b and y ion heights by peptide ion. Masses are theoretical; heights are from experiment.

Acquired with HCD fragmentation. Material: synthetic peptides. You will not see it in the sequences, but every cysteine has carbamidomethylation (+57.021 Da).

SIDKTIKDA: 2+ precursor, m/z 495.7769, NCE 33
1) (201.123, 49) <b2>
2) (205.082, 38) <y2>
3) (316.150, 12) <b3>
4) (333.177, 48) <y3>
5) (395.719, 21) <y7++>
6) (444.245, 8) <b4>
7) (446.261, 10) <y4>
8) (451.253, 34) <b8++>
9) (452.261, 13) <y8++>
10) (545.293, 20) <b5>
11) (547.309, 26) <y5>
12) (658.377, 14) <b6>
13) (675.404, 20) <y6>
14) (790.430, 100) <y7>
15) (903.515, 6) <y8>

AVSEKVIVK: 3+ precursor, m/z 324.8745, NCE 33
1) (147.113, 100) <y1>
2) (171.113, 18) <b2>
3) (246.181, 56) <y2>
4) (258.145, 9) <b3>
5) (293.718, 3) <y5++>
6) (359.265, 33) <y3>
7) (401.755, 15) <y7++>
8) (458.334, 29) <y4>
9) (586.429, 31) <y5>
10) (614.351, 2) <b6>
11) (715.471, 6) <y6>
12) (802.503, 8) <y7>

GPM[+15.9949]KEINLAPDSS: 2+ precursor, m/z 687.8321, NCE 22
1) (193.082, 2) <y2>
2) (405.162, 100) <y4>
3) (430.212, 2) <b4>
4) (450.236, 1) <b8++>
5) (476.199, 25) <y5>
6) (485.755, 4) <b9++>
7) (559.254, 2) <b5>
8) (589.283, 2) <y6>
9) (591.795, 3) <b11++>
10) (635.311, 6) <b12++>
11) (672.339, 7) <b6>
12) (703.326, 4) <y7>
13) (786.381, 4) <b7>
14) (899.466, 16) <b8>
15) (970.503, 61) <b9>

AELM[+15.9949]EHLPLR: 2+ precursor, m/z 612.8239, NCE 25
1) (175.119, 13) <y1>
2) (201.087, 20) <b2>
3) (288.203, 3) <y2>
4) (314.171, 10) <b3>
5) (385.256, 87) <y3>
6) (456.242, 27) <y7++>
7) (461.206, 7) <b4>
8) (498.340, 31) <y4>
9) (512.784, 100) <y8++>
10) (577.305, 14) <y9++>
11) (590.249, 5) <b5>
12) (635.399, 26) <y5>
13) (727.308, 21) <b6>
14) (764.441, 29) <y6>
15) (840.392, 44) <b7>
16) (911.477, 18) <y7>
17) (1024.561, 13) <y8>
18) (1050.529, 8) <b9>

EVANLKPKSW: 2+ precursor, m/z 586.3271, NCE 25
1) (205.097, 30) <y1>
2) (229.118, 45) <b2>
3) (292.129, 57) <y2>
4) (300.155, 13) <b3>
5) (414.198, 18) <b4>
6) (420.224, 6) <y3>
7) (436.753, 14) <y7++>
8) (440.766, 1) <b8++>
9) (472.272, 100) <y8++>
10) (484.282, 24) <b9++>
11) (517.277, 95) <y4>
12) (521.806, 27) <y9++>
13) (527.282, 34) <b5>
14) (645.372, 58) <y5>
15) (655.377, 9) <b6>
16) (752.430, 2) <b7>
17) (758.456, 24) <y6>
18) (872.499, 33) <y7>
19) (880.525, 26) <b8>
20) (943.536, 76) <y8>
21) (967.557, 13) <b9>

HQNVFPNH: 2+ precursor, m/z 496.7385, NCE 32
1) (156.077, 100) <y1>
2) (266.125, 50) <b2>
3) (270.120, 19) <y2>
4) (367.172, 81) <y3>
5) (380.168, 16) <b3>
6) (419.204, 4) <b7++>
7) (428.209, 1) <y7++>
8) (479.236, 47) <b4>
9) (514.241, 21) <y4>
10) (613.309, 5) <y5>
11) (626.305, 51) <b5>
12) (723.357, 2) <b6>
13) (727.352, 14) <y6>
14) (837.400, 22) <b7>
15) (855.411, 6) <y7>